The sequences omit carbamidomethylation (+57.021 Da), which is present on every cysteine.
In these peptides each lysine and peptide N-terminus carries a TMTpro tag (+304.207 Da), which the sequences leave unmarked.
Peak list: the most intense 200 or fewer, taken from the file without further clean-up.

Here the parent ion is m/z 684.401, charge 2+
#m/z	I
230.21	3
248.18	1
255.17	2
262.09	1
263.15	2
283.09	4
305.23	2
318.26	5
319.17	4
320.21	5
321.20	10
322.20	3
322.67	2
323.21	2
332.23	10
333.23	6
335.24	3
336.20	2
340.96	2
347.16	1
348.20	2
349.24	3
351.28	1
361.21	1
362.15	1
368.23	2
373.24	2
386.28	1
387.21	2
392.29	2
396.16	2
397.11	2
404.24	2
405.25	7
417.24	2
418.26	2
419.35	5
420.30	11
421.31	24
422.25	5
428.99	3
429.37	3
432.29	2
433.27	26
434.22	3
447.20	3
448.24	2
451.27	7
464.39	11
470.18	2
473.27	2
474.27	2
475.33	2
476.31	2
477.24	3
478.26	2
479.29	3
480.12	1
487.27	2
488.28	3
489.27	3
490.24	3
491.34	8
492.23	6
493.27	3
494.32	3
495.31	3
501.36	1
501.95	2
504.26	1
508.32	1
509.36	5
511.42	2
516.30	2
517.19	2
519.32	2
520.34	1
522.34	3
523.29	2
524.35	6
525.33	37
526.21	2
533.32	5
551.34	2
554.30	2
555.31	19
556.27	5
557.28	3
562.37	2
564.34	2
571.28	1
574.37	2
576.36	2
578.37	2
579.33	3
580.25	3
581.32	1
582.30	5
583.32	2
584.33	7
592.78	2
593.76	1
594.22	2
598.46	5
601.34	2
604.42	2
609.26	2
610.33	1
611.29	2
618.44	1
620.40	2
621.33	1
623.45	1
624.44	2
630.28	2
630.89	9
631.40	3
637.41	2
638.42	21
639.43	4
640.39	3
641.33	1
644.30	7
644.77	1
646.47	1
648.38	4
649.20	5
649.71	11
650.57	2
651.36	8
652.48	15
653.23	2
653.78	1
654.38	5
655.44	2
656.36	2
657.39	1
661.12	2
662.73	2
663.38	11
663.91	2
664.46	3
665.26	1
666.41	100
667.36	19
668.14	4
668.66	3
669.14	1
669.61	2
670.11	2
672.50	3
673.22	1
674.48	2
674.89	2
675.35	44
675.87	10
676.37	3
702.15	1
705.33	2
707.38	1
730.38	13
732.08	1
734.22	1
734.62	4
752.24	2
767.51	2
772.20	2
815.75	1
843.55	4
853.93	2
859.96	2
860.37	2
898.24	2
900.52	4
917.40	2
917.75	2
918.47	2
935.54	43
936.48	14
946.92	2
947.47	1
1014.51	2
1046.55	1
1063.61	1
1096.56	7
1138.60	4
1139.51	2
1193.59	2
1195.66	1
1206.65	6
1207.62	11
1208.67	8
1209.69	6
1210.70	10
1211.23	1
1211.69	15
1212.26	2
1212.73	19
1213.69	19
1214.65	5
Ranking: {"QPAELGPVPR": 0.98}
Modified residues: only the fixed ones; Intensity explained: 25%; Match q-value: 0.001; Source protein: PIDD1 alternative open reading frame protein (PIDD1, C0HMD6); Species: Homo sapiens; Neutral mass: 1366.787 Da
Peak annotations:
255.17 → y2-NH3
405.25 → a1
433.27 → b1
434.22 → b1 13C
451.27 → y4-NH3
525.33 → y5
526.21 → y5 13C
584.33 → b3-NH3
601.34 → b3
638.42 → y6
639.43 → y6 13C
675.35 → precursor-H2O^2
730.38 → b4
843.55 → b5
900.52 → b6
935.54 → y9
936.48 → y9 13C
1096.56 → b8

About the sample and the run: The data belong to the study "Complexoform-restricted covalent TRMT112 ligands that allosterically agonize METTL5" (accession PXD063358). The sample derives from Homo sapiens. Chemical proteomic (activity-based protein profiling) study of bicyclopyrrolidine acrylamide stereoprobes to find proteins they engage stereoselectively in human cancer cells, leading to a TRMT112 ligand that acts only in the METTL5 complex. These runs are fractions of one TMT multiplex from protein-directed ABPP in Ramos cells pretreated with non-alkyne competitors or DMSO and then with stereomatched alkyne probes. Proteins were cut into peptides with trypsin. The method of fragmentation was CID. Fragment masses are of low resolution, good to about 0.5 m/z.